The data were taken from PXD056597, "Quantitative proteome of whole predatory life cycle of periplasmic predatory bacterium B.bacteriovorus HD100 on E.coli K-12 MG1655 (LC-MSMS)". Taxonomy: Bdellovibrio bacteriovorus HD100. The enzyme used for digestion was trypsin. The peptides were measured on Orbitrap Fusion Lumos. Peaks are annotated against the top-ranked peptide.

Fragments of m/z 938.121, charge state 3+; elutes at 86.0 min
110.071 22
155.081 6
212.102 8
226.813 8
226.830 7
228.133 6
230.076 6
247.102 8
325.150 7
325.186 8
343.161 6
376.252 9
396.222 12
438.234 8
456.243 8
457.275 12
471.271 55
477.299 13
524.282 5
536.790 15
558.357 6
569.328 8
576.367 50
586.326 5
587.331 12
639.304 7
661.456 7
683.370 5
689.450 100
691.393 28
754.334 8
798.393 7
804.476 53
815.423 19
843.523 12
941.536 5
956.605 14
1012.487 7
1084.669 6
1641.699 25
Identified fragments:
- immonium H, 110.071
- b6++, 471.271
- b7++, 536.790
- b8++, 586.326
- y5, 587.331
- b4, 691.393
- b5, 804.476
- b6, 941.536
- y8, 1012.487
- y14, 1641.699
Shortlist:
1) [+304.2071]-SVAELHMVPGMNDDFYDLMAPR (90%)
Mods: a TMTpro tag on the N-terminus
Chemical formula: C117[13C]7H191N29[15N]2O37S3
Monoisotopic mass: 2811.3355 Da
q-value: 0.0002
Observed mass: 2811.341 Da
Residues whose order the peaks leave open: S1-E4, P9-D14, F15-D17, L18-R22
Probably co-isolated: [+304.2071]-ATVLPGLQQDDETPNLPGTSLLNN, 3+, precursor 937.83. Ions: y2 247.102, b2 477.299, b3 576.367, b4 689.450, y8 815.423, b6 843.523, b7 956.605, b8 1084.669